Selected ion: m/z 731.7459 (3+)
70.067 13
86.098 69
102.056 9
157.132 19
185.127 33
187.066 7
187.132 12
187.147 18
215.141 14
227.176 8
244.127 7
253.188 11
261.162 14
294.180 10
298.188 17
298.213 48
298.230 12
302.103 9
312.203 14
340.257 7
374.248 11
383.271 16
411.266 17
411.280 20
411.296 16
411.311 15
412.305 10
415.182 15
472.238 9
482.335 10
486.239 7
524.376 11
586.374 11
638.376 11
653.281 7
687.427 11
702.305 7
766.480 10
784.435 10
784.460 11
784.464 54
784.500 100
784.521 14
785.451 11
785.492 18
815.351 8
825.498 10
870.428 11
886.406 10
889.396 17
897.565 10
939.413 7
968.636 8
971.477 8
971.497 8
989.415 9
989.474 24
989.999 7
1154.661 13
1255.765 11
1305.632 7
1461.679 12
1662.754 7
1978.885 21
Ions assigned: 70.067 is imm(P), 86.098 is imm(L/I), 102.056 is imm(E), 157.132 is a2+, 185.127 is b2+, 187.147 is internal IT-CO, 215.141 is internal IT, 227.176 is internal LL, 244.127 is y2-NH3+, 261.162 is y2+, 298.213 is b3+, 302.103 is internal ADD, 340.257 is internal LLI, 374.248 is y3+, 411.266 is internal PTLV, 411.296 is b4+, 412.305 is b4+ 13C, 415.182 is internal IADD, 524.376 is b5+, 586.374 is y5+, 687.427 is y6+, 766.480 is y7-H2O+, 784.500 is y7+, 785.492 is y7+ 13C, 825.498 is b8+, 897.565 is y8+, 968.636 is y9+, 1154.661 is y11+, 1255.765 is y12+
Candidate: ALLIIADDITGEALPTLVLNK (0.99)
Mods: none
Chemical formula: C100H173N23O31
Calculated monoisotopic mass: 2192.2668 Da
Mass error: -23.2 ppm
Intensity explained: 55%
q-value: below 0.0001
Protein: Chaperonin GroEL (groEL, A5VIE9)
Location: 244-264
Organism: Limosilactobacillus reuteri
Measured neutral mass: 2192.216 Da
Order not fixed by the main ion series: A1-L2, A6-D8, G11-E12, L17-V18, N20-K21

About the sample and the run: Recorded for this sample: organism: Lactobacillus reuteri; strain: ATCC 23272; material: cell pellet; time: 60 h growth; medium: MRS broth, anaerobic. Proteins were subjected to digestion with trypsin. Instrument used: TripleTOF 5600.